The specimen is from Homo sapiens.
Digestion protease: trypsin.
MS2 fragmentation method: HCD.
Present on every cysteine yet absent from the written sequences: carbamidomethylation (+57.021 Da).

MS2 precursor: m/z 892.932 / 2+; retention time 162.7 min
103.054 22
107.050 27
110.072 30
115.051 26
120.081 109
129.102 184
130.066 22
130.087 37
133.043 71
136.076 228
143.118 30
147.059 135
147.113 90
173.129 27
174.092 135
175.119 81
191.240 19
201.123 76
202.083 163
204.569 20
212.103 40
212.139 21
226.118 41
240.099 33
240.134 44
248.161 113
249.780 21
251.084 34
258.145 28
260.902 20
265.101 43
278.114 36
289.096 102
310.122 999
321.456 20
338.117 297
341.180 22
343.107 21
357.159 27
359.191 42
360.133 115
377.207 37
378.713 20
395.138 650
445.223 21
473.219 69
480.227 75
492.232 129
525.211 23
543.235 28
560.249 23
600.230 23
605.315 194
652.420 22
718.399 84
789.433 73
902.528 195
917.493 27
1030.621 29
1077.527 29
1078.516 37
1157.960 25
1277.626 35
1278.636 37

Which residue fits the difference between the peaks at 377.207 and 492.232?
The gap is 115.025, which matches aspartate (D), residue mass 115.027.

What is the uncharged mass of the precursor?
The calculation (m/z − 1.00728) × 2 returns 1783.849 Da.

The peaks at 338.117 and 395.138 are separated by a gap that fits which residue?
For a gap of 57.021, the match is glycine (G), with residue mass 57.021.

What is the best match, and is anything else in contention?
{"[Carbamyl]-MYGISLCQAILDETK": "99%"}

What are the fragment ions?
129.10 y1-H2O, 130.09 y1-NH3, 133.04 immonium C(cam), 136.08 immonium Y, 147.06 a1, 147.11 y1, 173.13 int(IS-CO), 201.12 int(IS), 240.13 int(GIS-H2O), 248.16 y2, 258.15 int(GIS), 289.10 int(CQ), 310.12 a2, 338.12 b2, 359.19 y3-H2O, 360.13 int(CQA), 377.21 y3, 395.14 b3, 473.22 int(LCQA), 492.23 y4, 605.32 y5, 718.40 y6, 789.43 y7, 917.49 y8, 1077.53 y9, 1277.63 y11, 1278.64 y11 13C

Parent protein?
Annexin A1 (ANXA1, P04083), residues 318 to 332.

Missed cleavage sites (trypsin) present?
Missed cleavages: none.